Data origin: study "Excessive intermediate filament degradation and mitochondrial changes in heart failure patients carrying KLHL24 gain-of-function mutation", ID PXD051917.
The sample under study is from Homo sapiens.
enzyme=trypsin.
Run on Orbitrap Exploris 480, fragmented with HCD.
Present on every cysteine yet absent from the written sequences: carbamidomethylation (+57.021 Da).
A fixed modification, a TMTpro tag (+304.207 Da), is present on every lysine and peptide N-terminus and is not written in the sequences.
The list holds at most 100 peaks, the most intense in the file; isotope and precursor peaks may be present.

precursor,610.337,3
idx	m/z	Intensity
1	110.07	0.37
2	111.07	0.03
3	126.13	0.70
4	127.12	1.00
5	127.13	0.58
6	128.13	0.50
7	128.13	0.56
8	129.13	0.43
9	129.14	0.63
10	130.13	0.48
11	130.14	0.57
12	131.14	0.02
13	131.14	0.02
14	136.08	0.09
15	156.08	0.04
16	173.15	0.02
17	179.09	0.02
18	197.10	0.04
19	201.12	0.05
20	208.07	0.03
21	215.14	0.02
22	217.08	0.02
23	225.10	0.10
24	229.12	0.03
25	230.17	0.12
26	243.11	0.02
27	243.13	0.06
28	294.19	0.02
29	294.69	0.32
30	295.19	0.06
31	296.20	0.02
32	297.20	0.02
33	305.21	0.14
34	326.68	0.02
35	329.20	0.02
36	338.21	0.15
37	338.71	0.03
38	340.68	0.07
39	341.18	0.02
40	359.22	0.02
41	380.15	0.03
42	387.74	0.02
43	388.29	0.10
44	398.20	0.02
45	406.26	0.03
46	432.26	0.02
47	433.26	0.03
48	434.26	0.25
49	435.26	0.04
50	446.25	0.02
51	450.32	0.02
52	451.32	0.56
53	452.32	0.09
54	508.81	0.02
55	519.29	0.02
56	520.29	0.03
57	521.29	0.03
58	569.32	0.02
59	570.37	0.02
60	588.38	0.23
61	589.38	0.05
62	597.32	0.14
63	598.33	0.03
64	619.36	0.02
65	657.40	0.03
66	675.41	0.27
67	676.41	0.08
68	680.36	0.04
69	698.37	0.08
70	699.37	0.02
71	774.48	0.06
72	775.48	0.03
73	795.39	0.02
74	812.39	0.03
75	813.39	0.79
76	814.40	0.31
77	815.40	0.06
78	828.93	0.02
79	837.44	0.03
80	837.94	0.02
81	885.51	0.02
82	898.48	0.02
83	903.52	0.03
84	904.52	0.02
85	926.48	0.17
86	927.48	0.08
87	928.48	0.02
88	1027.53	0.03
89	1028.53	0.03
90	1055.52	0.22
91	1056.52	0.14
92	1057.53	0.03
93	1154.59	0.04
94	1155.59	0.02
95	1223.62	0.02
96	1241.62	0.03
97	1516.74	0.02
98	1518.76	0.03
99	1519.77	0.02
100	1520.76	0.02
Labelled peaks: tag reporter at 127.12, b4 at 813.39, tag reporter at 126.13, tag reporter at 129.14, tag reporter at 127.13, tag reporter at 130.14, y1 at 451.32, tag reporter at 128.13, tag reporter at 128.13, tag reporter at 130.13, tag reporter at 129.13, imm H at 110.07, y2^2+ at 294.69, b4 iso1 at 814.40, y3 at 675.41, b1 at 434.26, y2 at 588.38, b6 at 1055.52, b5 at 926.48, y3^2+ at 338.21, b2 at 597.32, b6 iso1 at 1056.52, cleaved tag at 305.21, SH internal at 225.10, y1 iso1 at 452.32, imm Y at 136.08, b5 iso1 at 927.48, y3 iso1 at 676.41, b3 at 698.37, y2^2+ iso1 at 295.19, y4 at 774.48, b4 iso2 at 815.40, LE internal at 243.13, y2 iso1 at 589.38, DL-CO internal at 201.12, SH-CO internal at 197.10, b3-H2O at 680.36, b7 at 1154.59, b1 iso1 at 435.26, a6 at 1027.53, DL internal at 229.12, y5 at 903.52, b6 iso2 at 1057.53, a6 iso1 at 1028.53, y4 iso1 at 775.48, b2 iso1 at 598.33, y3^2+ iso1 at 338.71, YTD internal at 380.15, y3-H2O at 657.40, a1 at 406.26, b8 at 1241.62, imm H iso1 at 111.07, b8-H2O at 1223.62, tag reporter at 131.14, tag reporter at 131.14, b5 iso2 at 928.48, b3 iso1 at 699.37, b7 iso1 at 1155.59, a5 at 898.48, TD internal at 217.08, LE-CO internal at 215.14, y4^2+ at 387.74, b4-H2O at 795.39, a2 at 569.32, y6^2+ at 508.81, y5 iso1 at 904.52, y5-H2O at 885.51, y2-H2O at 570.37, y3-H2O^2+ at 329.20
Proposed peptide: EYTDLEVSHK
Confidence: 99%
Modified residues: only the fixed ones; Elemental formula: C69[13C]14H131N15[15N]4O26; Theoretical neutral mass: 1827.9864 Da; Intensity explained: 93%; Protein match: Reticulon-4 (RTN4, Q9NQC3); Species: Homo sapiens